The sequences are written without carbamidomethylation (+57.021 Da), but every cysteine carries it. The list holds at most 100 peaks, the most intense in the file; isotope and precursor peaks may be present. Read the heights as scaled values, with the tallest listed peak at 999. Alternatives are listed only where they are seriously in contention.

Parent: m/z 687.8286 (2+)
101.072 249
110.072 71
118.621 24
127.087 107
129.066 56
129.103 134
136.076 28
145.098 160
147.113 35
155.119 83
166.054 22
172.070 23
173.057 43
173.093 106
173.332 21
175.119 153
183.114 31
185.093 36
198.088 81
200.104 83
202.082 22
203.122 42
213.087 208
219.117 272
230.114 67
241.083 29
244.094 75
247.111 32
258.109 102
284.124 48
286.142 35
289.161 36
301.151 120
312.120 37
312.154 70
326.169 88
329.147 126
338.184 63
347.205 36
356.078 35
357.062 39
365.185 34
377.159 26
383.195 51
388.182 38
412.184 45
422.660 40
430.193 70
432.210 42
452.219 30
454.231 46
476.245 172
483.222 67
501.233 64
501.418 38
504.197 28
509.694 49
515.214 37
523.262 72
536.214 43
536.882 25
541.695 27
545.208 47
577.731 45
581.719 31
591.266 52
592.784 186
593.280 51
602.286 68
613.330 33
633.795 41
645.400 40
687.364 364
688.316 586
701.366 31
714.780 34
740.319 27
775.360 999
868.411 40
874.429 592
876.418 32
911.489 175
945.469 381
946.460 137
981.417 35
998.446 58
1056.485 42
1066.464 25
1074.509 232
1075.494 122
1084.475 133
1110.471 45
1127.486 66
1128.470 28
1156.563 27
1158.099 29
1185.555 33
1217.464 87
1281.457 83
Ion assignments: 175.119 -> y1 | 347.205 -> y3 | 476.245 -> y4 | 775.360 -> y7 | 388.182 -> y7²⁺ | 874.429 -> y8 | 945.469 -> y9 | 1074.509 -> y10 | 173.093 -> b2 | 301.151 -> b3 | 430.193 -> b4 | 501.233 -> b5 | 592.784 -> y11-H2O²⁺ | 284.124 -> b3-NH3 | 412.184 -> b4-H2O | 483.222 -> b5-H2O | 145.098 -> a2 | 185.093 -> internal SP | 200.104 -> internal AQ | 213.087 -> internal PD | 230.114 -> internal QE-CO | 258.109 -> internal QE | 329.147 -> internal AQE | 101.072 -> Q immonium
Assignment: TAQEAVSPDETAR
How sure: almost certain, 99%
Chemical formula: C55H91N17O24; Monoisotopic mass: 1373.6423 Da; Explained intensity: 47%; Bond coverage: 8 of 12; Precursor neutral mass: 1373.643 Da; Order not fixed by the main ion series: T1-A2, S7-D9, T11-A12

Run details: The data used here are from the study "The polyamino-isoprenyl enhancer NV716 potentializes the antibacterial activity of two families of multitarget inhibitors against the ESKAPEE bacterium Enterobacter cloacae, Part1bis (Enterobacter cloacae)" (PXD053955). Sample source (organism): Enterobacter cloacae. The sample: strain: ATCC 23355; material: cell lysate; extract: streptavidin enrichment of click-labelled proteins. Proteolytic enzyme: trypsin. Instrument = Q Exactive Plus. Where isotope peaks gave a fragment's charge, it was converted to its singly charged m/z.